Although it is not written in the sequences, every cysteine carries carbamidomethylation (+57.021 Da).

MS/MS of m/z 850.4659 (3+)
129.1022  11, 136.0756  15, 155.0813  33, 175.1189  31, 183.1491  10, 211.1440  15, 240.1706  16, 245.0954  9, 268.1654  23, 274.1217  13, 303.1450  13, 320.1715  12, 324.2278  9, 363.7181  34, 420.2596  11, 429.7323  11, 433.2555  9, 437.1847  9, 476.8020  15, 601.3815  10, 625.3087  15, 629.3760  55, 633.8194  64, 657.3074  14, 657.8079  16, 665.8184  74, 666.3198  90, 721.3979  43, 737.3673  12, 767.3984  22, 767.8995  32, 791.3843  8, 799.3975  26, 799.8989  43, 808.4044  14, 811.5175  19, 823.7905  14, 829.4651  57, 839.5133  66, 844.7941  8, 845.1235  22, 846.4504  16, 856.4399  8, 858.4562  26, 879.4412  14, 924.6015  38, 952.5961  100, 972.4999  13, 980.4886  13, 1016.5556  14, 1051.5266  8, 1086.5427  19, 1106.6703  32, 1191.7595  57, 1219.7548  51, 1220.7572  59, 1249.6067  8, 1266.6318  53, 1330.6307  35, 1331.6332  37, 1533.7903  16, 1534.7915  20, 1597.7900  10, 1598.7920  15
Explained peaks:
- y1 +R, 175.1189
- y6, 721.3979
- y7 +H, 858.4562
- y7(2+), 429.7323
- y8 +N, 972.4999
- y9 +N, 1086.5427
- y11 +PM[Oxidation], 1330.6307
- y11(2+), 665.8184
- y14 +PGL, 1597.7900
- y14(2+), 799.3975
- b2 +YR, 320.1715
- b3 +I, 433.2555
- b5 +PV, 629.3760
- b6(2+) +P, 363.7181
- b7 +I, 839.5133
- b7(2+), 420.2596
- b8 +L, 952.5961
- b8(2+), 476.8020
- b10 +PG, 1106.6703
- b11 +L, 1219.7548
- y11-CH4SO, 1266.6318
- y11-CH4SO(2+), 633.8194
- y11-NH3(2+), 657.3074
- y14-CH4SO, 1533.7903
- y14-CH4SO(2+), 767.3984
- b2-NH3, 303.1450
- b11-H2O(2+), 601.3815
- a7, 811.5175
- a8, 924.6015
- a11, 1191.7595
- precursor-NH3(3+), 844.7941
- int. PG, 155.0813
- int. IP-CO, 183.1491
- int. IP, 211.1440
- int. PM[Oxidation], 245.0954
- int. LPG, 268.1654
- int. PIL, 324.2278
- imm(Y), 136.0756
- y11-NH3(2+)+i, 657.8079
- y11(2+)+i, 666.3198
- y14-CH4SO(2+)+i, 767.8995
- y14(2+)+i, 799.8989
- precursor-NH3(3+)+i, 845.1235
- b11+i, 1220.7572
- y11+i, 1331.6332
- y14-CH4SO+i, 1534.7915
- y14+i, 1598.7920
Best hit: YRIPVPILPGLPM[Oxidation]NNHGNYIVR
Confidence: confident
Modifications: oxidation on M13
Precursor mass error: +0.9 ppm
Bond coverage: 13 of 21
Protein: Electron transfer flavoprotein-ubiquinone oxidoreductase, mitochondrial (ETFDH, Q16134)
Residues: 154-175
Protein's organism: Homo sapiens
Precursor neutral mass: 2548.376 Da
Residues the ladder does not order: Y1-R2, P4-V5, P9-G10, P12-M13, G17-V21

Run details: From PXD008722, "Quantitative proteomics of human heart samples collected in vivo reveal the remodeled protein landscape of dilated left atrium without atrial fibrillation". Sample origin: Homo sapiens. Sample conditions: material: right atrium biopsy; clinical group: mitral valve regurgitation; fraction: 8. Digestion of the proteins employed trypsin. Setup: Q Exactive, HCD.